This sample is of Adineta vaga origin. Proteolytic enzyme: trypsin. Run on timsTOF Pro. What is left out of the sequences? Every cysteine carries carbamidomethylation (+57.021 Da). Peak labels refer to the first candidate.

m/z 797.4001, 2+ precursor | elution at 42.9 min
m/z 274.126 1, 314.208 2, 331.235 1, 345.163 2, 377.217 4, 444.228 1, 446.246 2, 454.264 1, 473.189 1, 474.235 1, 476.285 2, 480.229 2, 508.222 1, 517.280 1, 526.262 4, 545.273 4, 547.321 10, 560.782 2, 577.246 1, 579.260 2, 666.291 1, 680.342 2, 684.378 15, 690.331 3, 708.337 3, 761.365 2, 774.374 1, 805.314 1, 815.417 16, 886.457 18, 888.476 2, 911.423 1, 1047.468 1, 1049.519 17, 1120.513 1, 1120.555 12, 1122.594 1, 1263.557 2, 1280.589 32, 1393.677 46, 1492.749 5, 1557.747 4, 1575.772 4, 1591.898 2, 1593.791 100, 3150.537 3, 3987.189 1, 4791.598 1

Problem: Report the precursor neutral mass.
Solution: Applying (m/z − 1.00728) × 2 yields 1592.786 Da.

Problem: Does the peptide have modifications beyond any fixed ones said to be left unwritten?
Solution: Negative.

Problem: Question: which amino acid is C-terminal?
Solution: The residue is arginine (R).

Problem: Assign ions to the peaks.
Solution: b3 (314.208) | y3 (377.217) | internal-VLCA (444.228) | a4 (446.246) | b4 (474.235) | y4 (476.285) | internal-LCAY (508.222) | a5 (517.280) | b5 (545.273) | y5 (547.321) | y10^2 (560.782) | a6 (680.342) | y6 (684.378) | b6-H2O (690.331) | b6 (708.337) | b7-H2O (761.365) | y7 (815.417) | y8 (886.457) | b9 (1047.468) | y9 (1049.519) | y10 (1120.555) | y11-NH3 (1263.557) | y11 (1280.589) | y12 (1393.677) | y13 (1492.749) | precursor (1593.791)

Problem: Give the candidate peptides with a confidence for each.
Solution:
1. TVLCAYAMHAVTTR (confidence 0.99)

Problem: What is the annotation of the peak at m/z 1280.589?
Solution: It is y11 at m/z 1280.589: the last 11 residues (CAYAMHAVTTR), charge 1+.

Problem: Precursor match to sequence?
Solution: theoretical_mz=797.3974; error=+3.3 ppm.

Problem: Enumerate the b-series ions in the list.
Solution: b3, b4, b5, b6 and b9.

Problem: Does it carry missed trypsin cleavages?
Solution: No missed cleavages.